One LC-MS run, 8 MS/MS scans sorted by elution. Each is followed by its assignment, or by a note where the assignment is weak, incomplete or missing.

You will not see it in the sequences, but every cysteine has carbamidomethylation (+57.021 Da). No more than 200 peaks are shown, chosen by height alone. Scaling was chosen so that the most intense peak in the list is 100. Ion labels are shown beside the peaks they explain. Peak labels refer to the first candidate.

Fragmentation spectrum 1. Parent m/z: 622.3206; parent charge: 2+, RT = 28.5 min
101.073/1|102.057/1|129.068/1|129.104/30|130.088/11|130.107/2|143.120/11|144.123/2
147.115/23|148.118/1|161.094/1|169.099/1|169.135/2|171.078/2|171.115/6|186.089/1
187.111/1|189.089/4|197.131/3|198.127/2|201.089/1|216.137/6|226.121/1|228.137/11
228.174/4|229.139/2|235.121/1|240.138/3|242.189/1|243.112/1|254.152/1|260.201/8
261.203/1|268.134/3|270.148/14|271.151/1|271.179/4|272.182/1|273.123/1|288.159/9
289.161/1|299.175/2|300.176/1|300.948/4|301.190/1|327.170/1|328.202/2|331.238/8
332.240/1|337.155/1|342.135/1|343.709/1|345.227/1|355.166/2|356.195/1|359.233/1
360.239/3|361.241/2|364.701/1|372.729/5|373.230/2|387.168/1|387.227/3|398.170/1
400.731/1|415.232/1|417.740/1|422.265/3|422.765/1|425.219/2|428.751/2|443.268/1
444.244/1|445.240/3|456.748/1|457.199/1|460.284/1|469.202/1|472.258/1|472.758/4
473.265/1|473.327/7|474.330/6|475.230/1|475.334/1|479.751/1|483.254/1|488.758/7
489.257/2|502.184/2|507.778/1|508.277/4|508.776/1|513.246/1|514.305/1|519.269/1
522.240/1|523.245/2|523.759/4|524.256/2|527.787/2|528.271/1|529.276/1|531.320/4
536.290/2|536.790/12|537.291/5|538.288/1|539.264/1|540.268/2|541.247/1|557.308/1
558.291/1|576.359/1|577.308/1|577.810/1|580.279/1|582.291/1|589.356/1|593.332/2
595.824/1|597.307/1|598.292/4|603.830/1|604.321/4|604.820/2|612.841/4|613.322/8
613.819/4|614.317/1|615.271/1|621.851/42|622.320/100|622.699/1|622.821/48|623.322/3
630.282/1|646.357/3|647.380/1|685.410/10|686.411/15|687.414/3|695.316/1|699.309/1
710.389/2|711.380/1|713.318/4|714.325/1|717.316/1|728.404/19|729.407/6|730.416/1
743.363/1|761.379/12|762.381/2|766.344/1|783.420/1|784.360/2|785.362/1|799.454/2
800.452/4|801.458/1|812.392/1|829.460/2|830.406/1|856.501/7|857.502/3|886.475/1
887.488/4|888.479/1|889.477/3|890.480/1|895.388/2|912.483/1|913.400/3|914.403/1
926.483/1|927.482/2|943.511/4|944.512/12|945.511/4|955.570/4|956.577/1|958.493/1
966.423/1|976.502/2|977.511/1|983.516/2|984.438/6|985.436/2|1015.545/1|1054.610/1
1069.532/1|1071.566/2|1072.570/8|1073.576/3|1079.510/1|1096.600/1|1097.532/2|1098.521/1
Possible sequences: not identified
Precursor neutral mass: 1242.627 Da

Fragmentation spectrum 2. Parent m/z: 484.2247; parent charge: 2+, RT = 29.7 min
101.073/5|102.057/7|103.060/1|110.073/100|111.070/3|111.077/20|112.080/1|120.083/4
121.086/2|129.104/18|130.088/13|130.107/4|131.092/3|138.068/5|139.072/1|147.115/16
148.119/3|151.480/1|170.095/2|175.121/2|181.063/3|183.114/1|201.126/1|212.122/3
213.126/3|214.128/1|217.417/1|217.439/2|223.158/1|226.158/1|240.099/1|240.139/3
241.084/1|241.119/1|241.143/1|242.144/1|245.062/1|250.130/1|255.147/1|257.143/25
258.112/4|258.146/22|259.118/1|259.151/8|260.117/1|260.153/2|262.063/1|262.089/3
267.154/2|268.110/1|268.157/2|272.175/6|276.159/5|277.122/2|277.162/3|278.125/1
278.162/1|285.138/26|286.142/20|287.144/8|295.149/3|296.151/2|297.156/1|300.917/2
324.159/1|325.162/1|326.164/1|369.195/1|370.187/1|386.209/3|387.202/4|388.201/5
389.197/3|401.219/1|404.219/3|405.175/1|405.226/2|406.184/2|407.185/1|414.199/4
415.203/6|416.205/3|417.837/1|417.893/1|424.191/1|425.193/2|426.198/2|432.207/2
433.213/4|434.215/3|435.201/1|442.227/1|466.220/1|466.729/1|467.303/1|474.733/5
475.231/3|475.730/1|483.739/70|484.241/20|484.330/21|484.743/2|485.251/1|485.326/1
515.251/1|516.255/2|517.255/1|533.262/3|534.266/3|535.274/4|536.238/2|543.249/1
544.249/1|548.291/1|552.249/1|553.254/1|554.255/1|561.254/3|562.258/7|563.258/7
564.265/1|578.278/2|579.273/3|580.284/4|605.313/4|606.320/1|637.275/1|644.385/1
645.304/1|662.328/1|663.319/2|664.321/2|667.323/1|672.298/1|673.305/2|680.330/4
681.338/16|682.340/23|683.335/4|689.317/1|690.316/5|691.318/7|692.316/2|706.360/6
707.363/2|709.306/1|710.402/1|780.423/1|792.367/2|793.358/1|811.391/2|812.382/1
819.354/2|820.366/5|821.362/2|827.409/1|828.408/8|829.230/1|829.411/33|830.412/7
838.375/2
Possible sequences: unidentified
Precursor neutral mass: 966.435 Da

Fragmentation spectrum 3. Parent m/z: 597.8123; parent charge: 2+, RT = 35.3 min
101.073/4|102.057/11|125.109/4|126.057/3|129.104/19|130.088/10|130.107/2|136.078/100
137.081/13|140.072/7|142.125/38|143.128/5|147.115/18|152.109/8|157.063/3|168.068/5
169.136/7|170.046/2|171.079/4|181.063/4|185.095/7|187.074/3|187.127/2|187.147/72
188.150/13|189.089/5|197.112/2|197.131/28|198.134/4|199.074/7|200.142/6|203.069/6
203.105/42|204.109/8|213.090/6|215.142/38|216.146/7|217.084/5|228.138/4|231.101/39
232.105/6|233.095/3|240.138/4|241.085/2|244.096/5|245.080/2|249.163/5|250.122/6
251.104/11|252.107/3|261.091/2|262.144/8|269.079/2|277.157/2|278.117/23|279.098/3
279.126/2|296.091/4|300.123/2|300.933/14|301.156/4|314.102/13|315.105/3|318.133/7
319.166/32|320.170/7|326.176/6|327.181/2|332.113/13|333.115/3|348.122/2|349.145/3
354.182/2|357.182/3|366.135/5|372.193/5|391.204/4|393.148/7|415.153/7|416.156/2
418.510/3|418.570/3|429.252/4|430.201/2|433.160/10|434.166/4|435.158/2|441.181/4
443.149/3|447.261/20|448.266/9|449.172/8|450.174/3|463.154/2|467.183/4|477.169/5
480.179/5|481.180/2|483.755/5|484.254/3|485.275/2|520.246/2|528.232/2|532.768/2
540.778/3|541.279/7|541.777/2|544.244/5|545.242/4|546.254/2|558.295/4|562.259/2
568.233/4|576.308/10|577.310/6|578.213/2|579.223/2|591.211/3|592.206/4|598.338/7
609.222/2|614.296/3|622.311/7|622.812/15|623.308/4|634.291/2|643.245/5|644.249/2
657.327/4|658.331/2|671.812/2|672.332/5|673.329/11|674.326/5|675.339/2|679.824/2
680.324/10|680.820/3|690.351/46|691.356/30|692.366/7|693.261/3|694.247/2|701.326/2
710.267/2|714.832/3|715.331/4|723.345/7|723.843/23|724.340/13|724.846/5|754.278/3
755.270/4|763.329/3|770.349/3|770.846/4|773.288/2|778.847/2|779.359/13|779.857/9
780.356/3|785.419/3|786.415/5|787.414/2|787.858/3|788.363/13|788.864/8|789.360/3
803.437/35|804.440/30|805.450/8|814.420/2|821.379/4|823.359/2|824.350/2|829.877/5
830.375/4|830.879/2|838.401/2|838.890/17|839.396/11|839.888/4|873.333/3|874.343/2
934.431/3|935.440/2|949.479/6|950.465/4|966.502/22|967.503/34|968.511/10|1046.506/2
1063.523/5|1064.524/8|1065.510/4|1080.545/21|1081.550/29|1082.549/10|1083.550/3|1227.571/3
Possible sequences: no confident match
Precursor neutral mass: 1193.610 Da

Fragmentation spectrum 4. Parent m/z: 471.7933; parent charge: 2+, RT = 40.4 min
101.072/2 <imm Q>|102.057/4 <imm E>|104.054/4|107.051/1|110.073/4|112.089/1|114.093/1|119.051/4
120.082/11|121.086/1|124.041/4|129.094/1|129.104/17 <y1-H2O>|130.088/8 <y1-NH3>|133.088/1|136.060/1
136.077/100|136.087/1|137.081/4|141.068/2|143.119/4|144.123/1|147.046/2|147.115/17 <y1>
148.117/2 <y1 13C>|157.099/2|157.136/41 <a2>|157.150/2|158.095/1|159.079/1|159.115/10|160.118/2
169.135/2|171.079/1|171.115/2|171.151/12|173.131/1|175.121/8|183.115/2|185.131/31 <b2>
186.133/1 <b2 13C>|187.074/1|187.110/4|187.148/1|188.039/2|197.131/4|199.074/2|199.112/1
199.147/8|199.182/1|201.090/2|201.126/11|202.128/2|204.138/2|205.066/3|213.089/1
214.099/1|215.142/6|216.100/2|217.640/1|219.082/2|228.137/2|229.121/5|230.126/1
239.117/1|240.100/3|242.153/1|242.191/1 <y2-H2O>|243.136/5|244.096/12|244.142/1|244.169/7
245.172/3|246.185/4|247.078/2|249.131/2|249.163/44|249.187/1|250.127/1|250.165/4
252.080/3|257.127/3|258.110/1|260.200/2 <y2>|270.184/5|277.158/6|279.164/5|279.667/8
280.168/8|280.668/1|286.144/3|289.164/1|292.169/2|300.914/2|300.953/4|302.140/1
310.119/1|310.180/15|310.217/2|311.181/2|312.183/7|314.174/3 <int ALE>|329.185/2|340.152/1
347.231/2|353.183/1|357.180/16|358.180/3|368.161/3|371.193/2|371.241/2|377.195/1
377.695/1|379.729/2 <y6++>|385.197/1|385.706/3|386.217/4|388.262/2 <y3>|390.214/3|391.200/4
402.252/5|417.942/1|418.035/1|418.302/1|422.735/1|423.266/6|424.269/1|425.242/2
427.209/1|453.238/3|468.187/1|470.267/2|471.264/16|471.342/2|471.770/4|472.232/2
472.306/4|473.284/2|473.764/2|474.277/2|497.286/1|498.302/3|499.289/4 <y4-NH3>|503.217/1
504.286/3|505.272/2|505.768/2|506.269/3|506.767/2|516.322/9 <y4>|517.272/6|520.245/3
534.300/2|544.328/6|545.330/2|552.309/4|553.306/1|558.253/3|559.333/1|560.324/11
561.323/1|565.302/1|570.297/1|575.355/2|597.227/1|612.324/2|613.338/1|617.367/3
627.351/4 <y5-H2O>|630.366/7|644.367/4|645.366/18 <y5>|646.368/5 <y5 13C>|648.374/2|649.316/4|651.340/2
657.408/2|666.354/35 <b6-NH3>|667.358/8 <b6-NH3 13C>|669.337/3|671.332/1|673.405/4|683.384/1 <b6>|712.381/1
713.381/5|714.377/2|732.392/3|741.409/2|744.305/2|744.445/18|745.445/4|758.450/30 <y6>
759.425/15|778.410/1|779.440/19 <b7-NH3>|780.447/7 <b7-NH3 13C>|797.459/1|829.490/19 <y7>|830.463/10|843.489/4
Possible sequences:
- LALEQQLK [99%]
Bond coverage: 7 of 7; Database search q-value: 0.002; Precursor neutral mass: 941.572 Da
Likely also present: YLNELYK, 2+, precursor 471.76. Ions: b2 277.158, y2 310.180, b3 391.200, y3 423.266, b4 520.245, y4 552.309

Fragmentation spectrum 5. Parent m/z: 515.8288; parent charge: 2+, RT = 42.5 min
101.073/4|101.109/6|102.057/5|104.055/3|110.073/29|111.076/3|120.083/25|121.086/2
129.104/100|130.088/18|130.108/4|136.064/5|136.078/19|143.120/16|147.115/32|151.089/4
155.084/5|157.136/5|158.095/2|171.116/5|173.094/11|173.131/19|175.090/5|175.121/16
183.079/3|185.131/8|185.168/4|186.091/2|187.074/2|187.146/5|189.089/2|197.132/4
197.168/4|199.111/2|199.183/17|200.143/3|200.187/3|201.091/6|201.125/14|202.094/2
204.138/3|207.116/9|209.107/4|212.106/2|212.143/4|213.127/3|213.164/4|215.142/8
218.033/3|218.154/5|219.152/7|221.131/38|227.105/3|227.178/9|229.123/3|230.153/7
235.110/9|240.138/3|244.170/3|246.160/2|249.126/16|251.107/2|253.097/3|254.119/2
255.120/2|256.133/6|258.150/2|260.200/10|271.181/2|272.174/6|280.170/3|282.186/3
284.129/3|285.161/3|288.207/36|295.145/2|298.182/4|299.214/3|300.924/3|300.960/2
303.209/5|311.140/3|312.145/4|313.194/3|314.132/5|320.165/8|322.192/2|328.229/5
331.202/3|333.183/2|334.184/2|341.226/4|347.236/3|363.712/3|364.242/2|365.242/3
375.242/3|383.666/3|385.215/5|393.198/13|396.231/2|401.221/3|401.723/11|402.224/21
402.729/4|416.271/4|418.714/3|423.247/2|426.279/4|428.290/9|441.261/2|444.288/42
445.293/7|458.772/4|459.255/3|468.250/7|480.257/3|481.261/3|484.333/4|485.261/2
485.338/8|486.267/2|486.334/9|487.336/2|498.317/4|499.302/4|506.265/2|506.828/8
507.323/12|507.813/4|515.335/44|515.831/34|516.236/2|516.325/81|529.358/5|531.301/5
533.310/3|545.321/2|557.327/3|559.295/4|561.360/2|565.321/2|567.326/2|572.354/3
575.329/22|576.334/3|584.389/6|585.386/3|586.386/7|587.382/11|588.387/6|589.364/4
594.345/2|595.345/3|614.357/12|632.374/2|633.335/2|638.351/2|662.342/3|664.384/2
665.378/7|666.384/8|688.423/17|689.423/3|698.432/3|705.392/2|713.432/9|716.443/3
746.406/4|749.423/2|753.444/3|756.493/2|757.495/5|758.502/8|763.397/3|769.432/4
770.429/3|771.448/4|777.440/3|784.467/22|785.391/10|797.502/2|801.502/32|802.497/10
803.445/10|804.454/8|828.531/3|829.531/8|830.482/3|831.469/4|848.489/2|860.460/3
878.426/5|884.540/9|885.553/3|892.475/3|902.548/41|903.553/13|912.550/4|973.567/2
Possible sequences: not identified
Precursor neutral mass: 1029.643 Da

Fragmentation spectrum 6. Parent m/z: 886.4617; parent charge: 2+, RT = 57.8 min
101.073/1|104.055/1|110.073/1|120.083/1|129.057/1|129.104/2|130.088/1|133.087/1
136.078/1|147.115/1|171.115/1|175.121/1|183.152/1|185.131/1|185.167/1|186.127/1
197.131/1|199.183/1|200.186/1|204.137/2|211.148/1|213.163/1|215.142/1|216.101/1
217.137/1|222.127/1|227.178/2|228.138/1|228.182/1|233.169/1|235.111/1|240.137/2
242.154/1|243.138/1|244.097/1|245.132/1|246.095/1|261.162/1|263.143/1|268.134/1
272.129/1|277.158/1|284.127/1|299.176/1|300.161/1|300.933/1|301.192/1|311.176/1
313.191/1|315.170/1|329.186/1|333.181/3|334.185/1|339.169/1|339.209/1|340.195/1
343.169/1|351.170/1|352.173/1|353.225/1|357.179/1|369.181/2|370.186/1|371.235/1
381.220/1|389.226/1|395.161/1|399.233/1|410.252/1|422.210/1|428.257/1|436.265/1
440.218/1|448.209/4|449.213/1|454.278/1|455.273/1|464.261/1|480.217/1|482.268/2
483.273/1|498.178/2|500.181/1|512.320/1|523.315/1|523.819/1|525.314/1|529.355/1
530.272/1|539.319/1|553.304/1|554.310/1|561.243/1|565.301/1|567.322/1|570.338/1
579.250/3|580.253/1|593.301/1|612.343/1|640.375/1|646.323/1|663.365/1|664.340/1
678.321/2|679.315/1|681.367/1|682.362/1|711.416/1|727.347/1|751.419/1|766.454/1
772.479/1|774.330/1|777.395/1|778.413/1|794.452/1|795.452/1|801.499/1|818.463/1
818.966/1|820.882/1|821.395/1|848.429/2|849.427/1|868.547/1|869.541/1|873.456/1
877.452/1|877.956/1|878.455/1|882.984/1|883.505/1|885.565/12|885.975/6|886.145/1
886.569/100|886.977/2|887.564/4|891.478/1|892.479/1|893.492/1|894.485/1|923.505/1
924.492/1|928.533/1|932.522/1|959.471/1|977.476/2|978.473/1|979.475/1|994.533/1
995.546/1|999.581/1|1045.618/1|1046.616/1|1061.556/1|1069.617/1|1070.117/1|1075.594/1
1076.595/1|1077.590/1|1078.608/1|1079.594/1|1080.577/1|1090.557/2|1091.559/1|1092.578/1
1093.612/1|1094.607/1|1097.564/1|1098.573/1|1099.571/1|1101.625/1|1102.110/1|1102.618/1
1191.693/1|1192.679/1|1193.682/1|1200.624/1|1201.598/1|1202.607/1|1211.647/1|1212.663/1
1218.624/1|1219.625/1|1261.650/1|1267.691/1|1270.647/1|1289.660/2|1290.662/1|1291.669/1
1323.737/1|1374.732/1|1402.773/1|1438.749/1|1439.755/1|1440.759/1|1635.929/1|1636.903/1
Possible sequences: no reliable match
Precursor neutral mass: 1770.909 Da

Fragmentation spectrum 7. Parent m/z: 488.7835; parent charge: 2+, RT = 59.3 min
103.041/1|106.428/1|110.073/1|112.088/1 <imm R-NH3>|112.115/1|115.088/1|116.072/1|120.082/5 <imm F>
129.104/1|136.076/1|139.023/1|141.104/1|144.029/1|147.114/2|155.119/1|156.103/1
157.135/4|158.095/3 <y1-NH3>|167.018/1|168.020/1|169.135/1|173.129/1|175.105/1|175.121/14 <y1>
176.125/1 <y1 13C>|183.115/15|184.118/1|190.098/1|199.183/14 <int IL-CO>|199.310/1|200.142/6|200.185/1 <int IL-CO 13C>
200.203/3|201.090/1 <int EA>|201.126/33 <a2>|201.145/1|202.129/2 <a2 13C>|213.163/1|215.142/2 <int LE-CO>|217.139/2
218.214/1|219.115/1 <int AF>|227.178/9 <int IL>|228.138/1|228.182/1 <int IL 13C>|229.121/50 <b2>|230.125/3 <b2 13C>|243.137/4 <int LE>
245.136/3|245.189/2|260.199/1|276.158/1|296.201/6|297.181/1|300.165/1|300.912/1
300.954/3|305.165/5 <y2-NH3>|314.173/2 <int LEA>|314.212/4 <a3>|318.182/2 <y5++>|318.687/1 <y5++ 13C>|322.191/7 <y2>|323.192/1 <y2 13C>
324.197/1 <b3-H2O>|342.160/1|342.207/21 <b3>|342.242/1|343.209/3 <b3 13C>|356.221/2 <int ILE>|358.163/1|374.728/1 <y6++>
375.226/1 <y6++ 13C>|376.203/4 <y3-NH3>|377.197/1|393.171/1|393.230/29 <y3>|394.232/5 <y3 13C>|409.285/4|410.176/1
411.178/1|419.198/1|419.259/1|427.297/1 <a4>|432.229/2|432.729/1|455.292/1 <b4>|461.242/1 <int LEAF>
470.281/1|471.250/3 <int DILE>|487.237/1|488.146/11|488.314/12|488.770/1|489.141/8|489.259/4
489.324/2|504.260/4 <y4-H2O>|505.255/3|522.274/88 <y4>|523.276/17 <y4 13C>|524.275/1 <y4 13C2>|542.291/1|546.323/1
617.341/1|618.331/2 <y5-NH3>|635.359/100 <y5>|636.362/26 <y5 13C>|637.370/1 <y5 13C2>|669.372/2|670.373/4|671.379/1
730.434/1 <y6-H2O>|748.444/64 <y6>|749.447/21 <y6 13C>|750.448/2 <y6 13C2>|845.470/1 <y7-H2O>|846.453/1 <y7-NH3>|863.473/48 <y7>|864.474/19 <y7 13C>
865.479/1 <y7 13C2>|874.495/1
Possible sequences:
- LDILEAFR [98%]
Bond coverage: 7 of 7; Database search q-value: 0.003; Precursor neutral mass: 975.552 Da

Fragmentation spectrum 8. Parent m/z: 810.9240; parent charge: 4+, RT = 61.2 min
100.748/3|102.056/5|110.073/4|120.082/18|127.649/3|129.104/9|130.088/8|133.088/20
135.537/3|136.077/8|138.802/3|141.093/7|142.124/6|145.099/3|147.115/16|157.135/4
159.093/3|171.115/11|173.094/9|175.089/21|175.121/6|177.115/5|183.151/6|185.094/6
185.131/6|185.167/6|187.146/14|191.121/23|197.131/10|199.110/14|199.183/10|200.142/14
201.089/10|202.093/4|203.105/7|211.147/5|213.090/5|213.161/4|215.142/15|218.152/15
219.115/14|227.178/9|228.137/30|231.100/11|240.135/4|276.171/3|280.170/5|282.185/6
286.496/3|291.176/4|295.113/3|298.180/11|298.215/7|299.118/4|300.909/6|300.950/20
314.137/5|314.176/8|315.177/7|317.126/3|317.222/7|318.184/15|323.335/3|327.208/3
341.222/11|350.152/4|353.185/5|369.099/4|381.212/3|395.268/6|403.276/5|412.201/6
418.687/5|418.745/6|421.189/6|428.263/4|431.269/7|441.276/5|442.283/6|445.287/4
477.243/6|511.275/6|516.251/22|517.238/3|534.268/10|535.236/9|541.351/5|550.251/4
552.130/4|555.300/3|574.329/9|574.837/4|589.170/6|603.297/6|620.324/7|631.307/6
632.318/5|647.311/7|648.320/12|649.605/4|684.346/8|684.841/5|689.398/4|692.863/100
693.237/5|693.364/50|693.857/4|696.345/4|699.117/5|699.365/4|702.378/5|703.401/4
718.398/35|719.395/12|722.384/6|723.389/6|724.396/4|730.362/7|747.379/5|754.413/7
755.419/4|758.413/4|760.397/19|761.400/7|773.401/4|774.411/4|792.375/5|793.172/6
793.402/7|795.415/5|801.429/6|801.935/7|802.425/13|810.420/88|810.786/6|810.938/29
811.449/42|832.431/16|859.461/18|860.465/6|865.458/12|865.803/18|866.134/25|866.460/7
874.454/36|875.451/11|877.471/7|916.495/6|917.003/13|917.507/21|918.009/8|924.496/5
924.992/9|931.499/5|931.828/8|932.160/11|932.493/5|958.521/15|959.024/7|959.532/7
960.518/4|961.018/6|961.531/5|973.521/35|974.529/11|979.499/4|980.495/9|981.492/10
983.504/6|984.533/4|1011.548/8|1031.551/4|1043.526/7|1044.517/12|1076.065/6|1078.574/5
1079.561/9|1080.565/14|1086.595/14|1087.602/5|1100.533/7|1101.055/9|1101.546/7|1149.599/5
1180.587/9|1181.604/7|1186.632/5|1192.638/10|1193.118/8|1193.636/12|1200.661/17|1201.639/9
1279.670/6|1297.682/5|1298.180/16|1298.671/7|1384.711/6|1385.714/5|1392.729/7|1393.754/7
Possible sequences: unassigned
Precursor neutral mass: 3239.667 Da

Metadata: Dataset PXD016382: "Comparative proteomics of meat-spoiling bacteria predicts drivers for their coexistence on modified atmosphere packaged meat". Conditions of this sample: material: bacterial cells; medium: meat simulation medium; time: exponential growth phase. The digesting enzyme was trypsin. MS2 spectra: HCD, acquired on Q Exactive HF-X.